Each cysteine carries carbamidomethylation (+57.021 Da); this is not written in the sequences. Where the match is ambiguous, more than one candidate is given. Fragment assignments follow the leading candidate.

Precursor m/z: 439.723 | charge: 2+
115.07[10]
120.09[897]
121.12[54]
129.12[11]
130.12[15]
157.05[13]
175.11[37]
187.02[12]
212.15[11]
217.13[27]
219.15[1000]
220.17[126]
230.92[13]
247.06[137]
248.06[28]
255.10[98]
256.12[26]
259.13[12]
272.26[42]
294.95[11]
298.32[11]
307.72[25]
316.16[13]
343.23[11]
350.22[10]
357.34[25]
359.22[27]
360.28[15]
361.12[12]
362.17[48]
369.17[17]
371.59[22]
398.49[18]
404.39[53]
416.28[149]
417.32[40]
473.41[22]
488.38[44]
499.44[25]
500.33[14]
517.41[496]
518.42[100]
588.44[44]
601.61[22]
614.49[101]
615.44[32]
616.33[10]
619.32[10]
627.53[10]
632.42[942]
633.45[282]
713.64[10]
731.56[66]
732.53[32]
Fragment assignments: y1 175.11 | a2 219.15 | b2 247.06 | y2-NH3 255.10 | y2 272.26 | y3 359.22 | b3 362.17 | y4 416.28 | y4 13C 417.32 | y5-H2O 499.44 | y5 517.41 | y5 13C 518.42 | y6-H2O 614.49 | y6 632.42 | y6 13C 633.45 | y7 731.56 | y7 13C 732.53
Peptide matches: {"FVDTGSPR": "secure"}
PTMs: none; Calculated mass: 877.4294 Da; Bonds covered: 7 of 7; Neutral mass: 877.431 Da; Order not shown by the fragments: none

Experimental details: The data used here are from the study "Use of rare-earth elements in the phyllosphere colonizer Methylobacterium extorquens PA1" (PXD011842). This one is from Methylorubrum extorquens PA1. Experimental condition: strain: PA1; material: bacterial cells. The proteins had been digested by trypsin. The fragmentation method was HCD, and the measurements were made on Orbitrap Fusion. Expect fragment mass errors of up to 0.5 m/z.